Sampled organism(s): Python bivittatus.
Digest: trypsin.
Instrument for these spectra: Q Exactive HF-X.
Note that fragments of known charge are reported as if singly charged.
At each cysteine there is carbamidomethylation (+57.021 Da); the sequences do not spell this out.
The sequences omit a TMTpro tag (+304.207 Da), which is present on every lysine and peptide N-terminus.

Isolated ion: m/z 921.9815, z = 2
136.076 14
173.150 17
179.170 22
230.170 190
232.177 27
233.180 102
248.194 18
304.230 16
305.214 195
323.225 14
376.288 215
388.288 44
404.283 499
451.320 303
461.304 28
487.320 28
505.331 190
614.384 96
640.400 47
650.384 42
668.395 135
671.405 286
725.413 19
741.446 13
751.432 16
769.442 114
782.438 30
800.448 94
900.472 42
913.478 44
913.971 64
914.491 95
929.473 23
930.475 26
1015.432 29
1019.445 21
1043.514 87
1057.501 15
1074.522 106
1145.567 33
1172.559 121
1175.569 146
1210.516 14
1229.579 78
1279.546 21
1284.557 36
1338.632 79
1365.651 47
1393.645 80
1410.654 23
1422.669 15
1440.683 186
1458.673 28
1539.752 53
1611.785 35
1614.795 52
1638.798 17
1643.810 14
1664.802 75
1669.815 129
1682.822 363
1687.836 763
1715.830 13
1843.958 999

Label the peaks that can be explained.
y1+ (451.320), y2+ (614.384), y3+ (671.405), y4+ (800.448), y5+ (914.491), y6+ (1074.522), y7+ (1175.569), y8+ (1338.632), b1+ (404.283), b2+ (505.331), b3+ (668.395), b4+ (769.442), b5+ (929.473), b6+ (1043.514), b7+ (1172.559), b8+ (1229.579), y4-H2O+ (782.438), y6-NH3+ (1057.501), b2-H2O+ (487.320), b3-H2O+ (650.384), b4-H2O+ (751.432), a1+ (376.288), a3+ (640.400), a4+ (741.446), imm Y (136.076), cleaved tag (305.214), b5+ isotope (930.475)

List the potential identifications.
VTYTCNEGYK
Confidence in the match: firm
Not ruled out: none close

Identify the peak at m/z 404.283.
The identity of the m/z 404.283 peak is b1+: the first residue (V), charge 1+.

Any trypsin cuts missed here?
Missed sites: 0.